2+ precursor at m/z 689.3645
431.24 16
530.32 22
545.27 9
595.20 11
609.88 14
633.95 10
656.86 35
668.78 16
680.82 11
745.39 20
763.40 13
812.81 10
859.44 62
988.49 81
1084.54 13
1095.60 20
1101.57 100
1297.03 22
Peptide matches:
1. YILENSQVANAR 90%
Theoretical neutral mass: 1376.7048 Da | Mass error: +7.0 ppm | Cleavages seen: 5 of 11 | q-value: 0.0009 | Stretches of unproven order: Y1-I2, S6-V8, A9-R12
Annotated peaks: {"y4": 431.24, "y7": 745.39, "y8": 859.44, "y9": 988.49, "y10": 1101.57, "y10-17": 1084.54}

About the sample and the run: Sample origin: Arabidopsis thaliana. Enzymatic digestion was performed using trypsin. The experiment used Q Exactive as its mass spectrometer.